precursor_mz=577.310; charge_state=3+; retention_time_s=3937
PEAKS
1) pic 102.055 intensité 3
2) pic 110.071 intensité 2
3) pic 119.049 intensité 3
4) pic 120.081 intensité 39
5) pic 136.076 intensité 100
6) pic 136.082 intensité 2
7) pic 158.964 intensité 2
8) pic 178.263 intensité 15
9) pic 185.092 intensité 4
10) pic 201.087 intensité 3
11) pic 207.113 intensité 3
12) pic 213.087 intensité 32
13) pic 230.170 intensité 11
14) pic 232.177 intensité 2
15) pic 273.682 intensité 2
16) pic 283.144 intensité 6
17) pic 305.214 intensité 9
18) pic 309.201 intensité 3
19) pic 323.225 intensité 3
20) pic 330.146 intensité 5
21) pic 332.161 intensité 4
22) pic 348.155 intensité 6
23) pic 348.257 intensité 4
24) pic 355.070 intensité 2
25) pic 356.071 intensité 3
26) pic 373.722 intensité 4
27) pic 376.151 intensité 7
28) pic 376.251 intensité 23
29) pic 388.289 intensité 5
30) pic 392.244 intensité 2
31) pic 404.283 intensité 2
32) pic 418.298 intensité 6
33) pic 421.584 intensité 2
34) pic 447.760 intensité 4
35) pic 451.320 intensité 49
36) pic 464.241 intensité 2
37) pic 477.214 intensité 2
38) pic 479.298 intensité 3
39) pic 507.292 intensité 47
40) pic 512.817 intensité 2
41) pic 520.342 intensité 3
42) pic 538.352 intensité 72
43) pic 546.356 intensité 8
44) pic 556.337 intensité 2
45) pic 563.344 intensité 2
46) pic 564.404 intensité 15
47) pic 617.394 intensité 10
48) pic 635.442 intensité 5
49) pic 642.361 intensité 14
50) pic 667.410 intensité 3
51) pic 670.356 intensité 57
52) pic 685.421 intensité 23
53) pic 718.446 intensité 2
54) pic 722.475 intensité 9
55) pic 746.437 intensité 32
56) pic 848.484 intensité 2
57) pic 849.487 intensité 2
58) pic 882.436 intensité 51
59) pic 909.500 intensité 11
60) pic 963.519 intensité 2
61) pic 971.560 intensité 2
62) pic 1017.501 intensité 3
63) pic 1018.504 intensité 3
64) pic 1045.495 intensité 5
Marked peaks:
120.081  F immonium
136.076  Y immonium
185.092  internal-PD-CO
213.087  internal-PD
305.214  intact tag
348.257  a1+
376.151  internal-YPD
376.251  b1+
451.320  y1+
479.298  a2+
507.292  b2+
520.342  y2-H2O+
538.352  y2+
642.361  a3+
667.410  y3-H2O+
670.356  b3+
685.421  y3+
848.484  y4+
849.487  y4+ M+1
882.436  b5+
963.519  y5+
1017.501  a6+
1018.504  a6+ M+1
1045.495  b6+
Ranked matches:
#1 (tmtpro)-AMYPDYFSK(tmtpro), probability 0.99
PTMs: a TMTpro tag on the N-terminus and a TMTpro tag on K9
Calculated monoisotopic mass: 1728.9042 Da
Explained intensity: 73%
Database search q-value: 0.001
Protein match: NADH dehydrogenase [ubiquinone] 1 beta subcomplex subunit 9 (Ndufb9, Q9CQJ8)
Protein positions: 113-121
Neutral mass: 1728.908 Da
Order taken from the database: none
Looks chimeric with: (tmtpro)-IQAEYVSALK(tmtpro), 3+, precursor 577.35. Ions: b2+ 546.356, y2+ 564.404, b3+ 617.394, y3+ 635.442, y4+ 722.475, b4+ 746.437, b5+ 909.500

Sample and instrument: Biological source: Mus musculus. Experimental condition: material: heart. Proteins were cut into peptides with trypsin. Setup: Orbitrap Fusion Lumos, HCD.